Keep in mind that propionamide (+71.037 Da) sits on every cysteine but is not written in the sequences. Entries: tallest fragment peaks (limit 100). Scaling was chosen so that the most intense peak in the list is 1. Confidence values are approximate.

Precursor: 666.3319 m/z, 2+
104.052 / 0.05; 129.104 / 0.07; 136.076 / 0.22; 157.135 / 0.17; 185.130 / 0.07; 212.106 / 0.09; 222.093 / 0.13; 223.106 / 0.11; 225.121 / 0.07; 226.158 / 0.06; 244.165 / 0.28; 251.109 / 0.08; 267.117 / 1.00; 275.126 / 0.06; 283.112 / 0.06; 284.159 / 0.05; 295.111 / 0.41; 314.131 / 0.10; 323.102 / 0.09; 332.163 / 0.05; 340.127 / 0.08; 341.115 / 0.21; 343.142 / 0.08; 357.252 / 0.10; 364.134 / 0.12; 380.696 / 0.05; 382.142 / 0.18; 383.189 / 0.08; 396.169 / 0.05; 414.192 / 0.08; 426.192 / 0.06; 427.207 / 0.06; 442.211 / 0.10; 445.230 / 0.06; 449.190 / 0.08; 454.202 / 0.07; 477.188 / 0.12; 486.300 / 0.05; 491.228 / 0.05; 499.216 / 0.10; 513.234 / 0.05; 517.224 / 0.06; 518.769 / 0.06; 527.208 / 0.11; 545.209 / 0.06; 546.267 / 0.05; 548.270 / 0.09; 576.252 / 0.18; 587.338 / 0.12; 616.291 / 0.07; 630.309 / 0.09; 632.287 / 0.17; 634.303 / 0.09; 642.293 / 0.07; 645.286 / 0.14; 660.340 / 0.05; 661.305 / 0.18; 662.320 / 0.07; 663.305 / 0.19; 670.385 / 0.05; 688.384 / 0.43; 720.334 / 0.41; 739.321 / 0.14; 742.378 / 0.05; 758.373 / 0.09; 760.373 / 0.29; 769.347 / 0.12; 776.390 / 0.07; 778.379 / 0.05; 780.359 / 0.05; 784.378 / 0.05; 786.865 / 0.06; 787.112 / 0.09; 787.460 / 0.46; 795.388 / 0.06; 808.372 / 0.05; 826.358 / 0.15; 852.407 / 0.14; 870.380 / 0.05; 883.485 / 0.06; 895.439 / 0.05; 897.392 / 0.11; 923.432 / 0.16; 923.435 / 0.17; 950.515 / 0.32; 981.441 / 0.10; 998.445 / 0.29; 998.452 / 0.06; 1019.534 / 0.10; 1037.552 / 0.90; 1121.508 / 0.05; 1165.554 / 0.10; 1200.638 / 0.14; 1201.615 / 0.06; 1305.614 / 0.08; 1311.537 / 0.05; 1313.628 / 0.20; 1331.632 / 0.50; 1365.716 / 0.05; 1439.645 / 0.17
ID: MYSYVTTELPK
How sure: firm
Molecular formula: C61H94N12O19S
Calculated mass: 1330.6479 Da
Explained intensity: 38%
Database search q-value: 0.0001
Species: Dicentrarchus labrax
Annotation: a2 (267.117), y9 (1037.552), y7 (787.460), y6 (688.384), b2 (295.111), y8 (950.515), y2 (244.165), immonium Y (136.076), b3 (382.142), y10 (1200.638), y5 (587.338), b3-H2O (364.134), y3 (357.252), y9-H2O (1019.534), y1-H2O (129.104), b4 (545.209), TTEL internal (445.230), immonium M (104.052), YSYV internal (513.234), y4 (486.300), y6-H2O (670.385)

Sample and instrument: This sample is of Dicentrarchus labrax origin. Experimental condition: run type: pooled QC. Digestion: trypsin. Instrument for these spectra: TripleTOF 5600.